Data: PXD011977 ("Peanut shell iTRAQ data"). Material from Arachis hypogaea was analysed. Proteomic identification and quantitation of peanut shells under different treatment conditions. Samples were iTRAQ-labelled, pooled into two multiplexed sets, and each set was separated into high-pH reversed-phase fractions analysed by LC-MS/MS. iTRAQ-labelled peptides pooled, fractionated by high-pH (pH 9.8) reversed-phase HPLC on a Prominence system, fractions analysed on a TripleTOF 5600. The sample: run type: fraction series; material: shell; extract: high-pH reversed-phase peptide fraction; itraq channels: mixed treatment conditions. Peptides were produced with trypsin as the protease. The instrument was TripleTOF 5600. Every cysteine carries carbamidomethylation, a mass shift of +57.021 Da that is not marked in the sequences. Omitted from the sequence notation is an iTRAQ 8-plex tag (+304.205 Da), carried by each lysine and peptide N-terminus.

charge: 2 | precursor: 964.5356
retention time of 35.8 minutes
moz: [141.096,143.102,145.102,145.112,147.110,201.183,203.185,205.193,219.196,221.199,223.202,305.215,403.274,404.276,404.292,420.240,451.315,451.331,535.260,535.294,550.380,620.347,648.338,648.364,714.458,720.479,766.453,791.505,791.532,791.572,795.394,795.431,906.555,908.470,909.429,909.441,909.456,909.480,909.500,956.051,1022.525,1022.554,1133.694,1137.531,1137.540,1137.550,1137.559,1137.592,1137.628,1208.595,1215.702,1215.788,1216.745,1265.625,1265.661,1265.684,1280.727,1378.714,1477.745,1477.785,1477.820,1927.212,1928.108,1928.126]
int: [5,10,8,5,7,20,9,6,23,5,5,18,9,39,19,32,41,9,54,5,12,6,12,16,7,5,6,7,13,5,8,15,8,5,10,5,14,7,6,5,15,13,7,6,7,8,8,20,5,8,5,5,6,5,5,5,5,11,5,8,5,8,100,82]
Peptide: DDLFNIN[Deamidated]AGIVK, probability 99%
Modified residues: deamidation on N7; Elemental formula: C73[13C]14H142N20[15N]2O26; Calculated monoisotopic mass: 1927.0876 Da; Bonds covered: 11 of 11; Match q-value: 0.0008; Neutral mass: 1927.057 Da; Order not shown by the fragments: none
Annotation: cleaved tag 305.215, b1 420.240, y1 451.315, b2 535.260, y2 550.380, a3 620.347, b3 648.338, y4 720.479, y5 791.532, b4 795.431, y6 906.555, b5 909.456, parent-NH3^2 956.051, b6 1022.554, y8 1133.694, b7 1137.559, b8 1208.595, b9 1265.625, y9 1280.727, b10 1378.714, b11 1477.785, parent 1928.108